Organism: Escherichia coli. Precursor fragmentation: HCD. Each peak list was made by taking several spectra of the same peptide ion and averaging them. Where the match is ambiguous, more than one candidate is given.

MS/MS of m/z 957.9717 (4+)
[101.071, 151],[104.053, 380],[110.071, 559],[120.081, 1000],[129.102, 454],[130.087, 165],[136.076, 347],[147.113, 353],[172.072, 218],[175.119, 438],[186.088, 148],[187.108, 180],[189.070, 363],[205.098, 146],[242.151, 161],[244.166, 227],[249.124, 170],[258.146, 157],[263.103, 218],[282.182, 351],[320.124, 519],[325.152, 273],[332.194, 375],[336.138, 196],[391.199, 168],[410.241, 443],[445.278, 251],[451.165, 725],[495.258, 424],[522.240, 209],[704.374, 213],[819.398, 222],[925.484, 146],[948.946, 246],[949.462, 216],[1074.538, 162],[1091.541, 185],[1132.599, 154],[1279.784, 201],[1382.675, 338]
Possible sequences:
  MGFDVPAILGDHVTLDAGTGAVHTAPGHGPDDYVIGQK (60%)
Peak assignments: Imm-F at 120.081, b4 at 451.165, Imm-H at 110.071, int GFD at 320.124, y1-H2O at 129.102, Imm-M at 104.053, y3 at 332.194, b2 at 189.070, y1 at 147.113, int PAI at 282.182, Imm-Y at 136.076, y13 at 1382.675, y4 at 445.278, int FD at 263.103, b3 at 336.138, y10 at 1091.541, y1-NH3 at 130.087, y22(2+) at 1074.538, y2-NH3 at 258.146, Imm-Q at 101.071, int GQ at 186.088, int GF at 205.098